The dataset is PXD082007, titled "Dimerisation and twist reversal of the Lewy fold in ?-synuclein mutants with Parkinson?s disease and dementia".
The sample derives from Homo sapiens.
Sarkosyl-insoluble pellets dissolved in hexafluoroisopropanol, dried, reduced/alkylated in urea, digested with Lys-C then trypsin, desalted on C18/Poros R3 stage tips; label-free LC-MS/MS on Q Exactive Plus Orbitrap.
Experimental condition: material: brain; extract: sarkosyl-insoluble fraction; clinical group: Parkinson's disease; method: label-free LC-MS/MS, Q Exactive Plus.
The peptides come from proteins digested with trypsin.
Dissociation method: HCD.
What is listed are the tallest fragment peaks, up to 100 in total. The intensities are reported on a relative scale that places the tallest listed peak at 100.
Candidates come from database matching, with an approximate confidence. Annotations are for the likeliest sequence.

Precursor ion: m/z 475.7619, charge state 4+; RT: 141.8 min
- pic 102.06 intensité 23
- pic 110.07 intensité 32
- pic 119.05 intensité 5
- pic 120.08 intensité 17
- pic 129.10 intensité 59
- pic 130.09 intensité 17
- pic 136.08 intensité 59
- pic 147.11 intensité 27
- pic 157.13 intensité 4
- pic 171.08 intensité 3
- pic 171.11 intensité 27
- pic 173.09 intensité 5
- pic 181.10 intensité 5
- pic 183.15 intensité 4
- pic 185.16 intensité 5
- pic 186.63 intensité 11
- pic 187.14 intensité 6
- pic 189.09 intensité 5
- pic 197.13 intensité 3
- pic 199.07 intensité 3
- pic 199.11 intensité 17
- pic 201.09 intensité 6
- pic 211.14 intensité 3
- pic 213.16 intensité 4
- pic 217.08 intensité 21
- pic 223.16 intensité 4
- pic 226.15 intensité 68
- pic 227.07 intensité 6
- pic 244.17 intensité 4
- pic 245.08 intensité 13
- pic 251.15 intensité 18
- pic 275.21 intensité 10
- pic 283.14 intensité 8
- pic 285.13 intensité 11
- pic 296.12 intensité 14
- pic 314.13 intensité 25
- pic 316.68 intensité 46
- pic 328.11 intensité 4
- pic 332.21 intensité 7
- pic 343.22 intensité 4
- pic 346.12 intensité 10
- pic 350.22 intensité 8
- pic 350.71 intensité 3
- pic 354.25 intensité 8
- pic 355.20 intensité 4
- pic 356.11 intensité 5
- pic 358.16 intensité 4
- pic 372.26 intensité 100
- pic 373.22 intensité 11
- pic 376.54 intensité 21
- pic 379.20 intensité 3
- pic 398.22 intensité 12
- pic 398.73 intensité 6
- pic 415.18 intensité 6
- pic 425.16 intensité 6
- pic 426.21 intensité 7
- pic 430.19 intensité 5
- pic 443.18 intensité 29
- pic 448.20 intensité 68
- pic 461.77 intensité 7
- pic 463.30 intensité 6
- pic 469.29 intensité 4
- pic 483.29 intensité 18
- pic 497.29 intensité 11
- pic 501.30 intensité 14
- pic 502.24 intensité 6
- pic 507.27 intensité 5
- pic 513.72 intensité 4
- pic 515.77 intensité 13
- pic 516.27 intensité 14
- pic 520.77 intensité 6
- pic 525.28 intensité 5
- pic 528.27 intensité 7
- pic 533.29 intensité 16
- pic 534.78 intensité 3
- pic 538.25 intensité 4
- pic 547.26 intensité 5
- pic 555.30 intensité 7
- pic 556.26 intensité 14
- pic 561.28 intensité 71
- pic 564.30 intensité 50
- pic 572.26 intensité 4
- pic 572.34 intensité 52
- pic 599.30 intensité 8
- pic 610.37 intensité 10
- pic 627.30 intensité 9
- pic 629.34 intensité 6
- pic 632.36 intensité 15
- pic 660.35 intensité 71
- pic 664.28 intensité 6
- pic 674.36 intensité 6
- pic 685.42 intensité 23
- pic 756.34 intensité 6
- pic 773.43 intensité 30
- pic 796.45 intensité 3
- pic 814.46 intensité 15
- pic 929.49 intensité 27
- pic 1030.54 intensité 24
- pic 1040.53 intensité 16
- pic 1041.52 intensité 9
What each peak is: 102.06: imm E; 110.07: imm H; 120.08: imm F; 129.10: y1-H2O; 130.09: y1-NH3; 136.08: imm Y; 147.11: y1; 171.11: PT-CO internal; 173.09: AE-CO internal; 181.10: PT-H2O internal; 183.15: LP-CO internal; 185.16: LV-CO internal; 186.63: y3²⁺; 189.09: TD-CO internal; 199.07: TD-H2O internal; 199.11: PT internal; 201.09: AE internal; 211.14: LP internal; 213.16: LV internal; 217.08: TD internal; 223.16: HL-CO internal; 226.15: PK internal; 227.07: DE-H2O internal; 245.08: DE internal; 251.15: HL internal; 275.21: y2; 283.14: a2; 285.13: FH internal; 296.12: PTD-H2O internal; 314.13: PTD internal; 328.11: TDE-H2O internal; 343.22: y6²⁺; 346.12: TDE internal; 350.22: HLV internal; 354.25: y3-H2O; 355.20: EPK internal; 358.16: DEL internal; 372.26: y3; 376.54: y10³⁺; 398.22: FHL internal; 398.73: y7-H2O²⁺; 430.19: b3-H2O; 443.18: PTDE internal; 448.20: b3; 463.30: HLVL internal; 483.29: y4-H2O; 497.29: FHLV internal; 501.30: y4; 515.77: y9²⁺; 533.29: a4; 534.78: b9-H2O²⁺; 555.30: y10-H2O²⁺; 556.26: PTDEL internal; 561.28: b4; 564.30: y10²⁺; 572.34: y5; 599.30: b10-H2O²⁺; 627.30: PTDELA internal; 632.36: a5; 660.35: b5; 685.42: y6; 773.43: b6; 796.45: y7-H2O; 814.46: y7; 929.49: y8; 1030.54: y9
Candidates: {"YFHLVLPTDELAEPKK": 0.99}
PTMs: none
Monoisotopic mass: 1899.0142 Da
Intensity explained: 84%
Backbone bonds with an ion: 13 of 15
Protein match: Plexin-D1 (PLXND1, Q9Y4D7)
Location: 1673-1688